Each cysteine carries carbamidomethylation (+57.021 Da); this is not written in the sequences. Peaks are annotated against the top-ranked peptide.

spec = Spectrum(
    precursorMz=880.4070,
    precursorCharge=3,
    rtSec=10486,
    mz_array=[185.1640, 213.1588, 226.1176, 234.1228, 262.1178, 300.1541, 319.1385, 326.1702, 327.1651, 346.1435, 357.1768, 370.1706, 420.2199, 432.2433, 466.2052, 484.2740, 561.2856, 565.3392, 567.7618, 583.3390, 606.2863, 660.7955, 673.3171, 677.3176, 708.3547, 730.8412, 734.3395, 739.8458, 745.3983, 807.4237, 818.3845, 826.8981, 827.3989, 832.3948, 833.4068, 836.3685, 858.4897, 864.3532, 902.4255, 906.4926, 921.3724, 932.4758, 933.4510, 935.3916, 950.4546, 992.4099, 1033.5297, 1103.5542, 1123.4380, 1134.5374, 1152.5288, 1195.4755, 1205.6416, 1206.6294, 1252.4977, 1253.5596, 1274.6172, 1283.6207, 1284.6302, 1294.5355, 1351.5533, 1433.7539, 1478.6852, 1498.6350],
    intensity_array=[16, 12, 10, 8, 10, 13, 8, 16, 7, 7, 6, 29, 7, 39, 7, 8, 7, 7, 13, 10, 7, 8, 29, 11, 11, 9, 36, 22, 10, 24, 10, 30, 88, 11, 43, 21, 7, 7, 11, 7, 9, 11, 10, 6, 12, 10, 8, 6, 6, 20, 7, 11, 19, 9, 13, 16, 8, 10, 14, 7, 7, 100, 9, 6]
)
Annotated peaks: 432.2433 y(4); 561.2856 y(5) +E; 708.3547 y(6) +F; 950.4546 y(8) +NQ; 1152.5288 y(9) +W(ox); 1478.6852 y(12) +PQT; 739.8458 y(12)++; 902.4255 y(15)++ +PID; 213.1588 b(2) +IV; 836.3685 b(7); 567.7618 y(9)-H2O++; 730.8412 y(12)-H2O++; 185.1640 a(2); 326.1702 int PID; 327.1651 int PQT
Assignment: IVEESDYPIDPQTW(ox)NQFEPTSK
Match probability: 0.40
Other contenders: something unlisted (confidence 0.60)

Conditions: Recorded for this sample: organism: Synechococcus; treatment: cyanophage infection. Protein cleavage by trypsin. Run on Q Exactive, fragmented with HCD.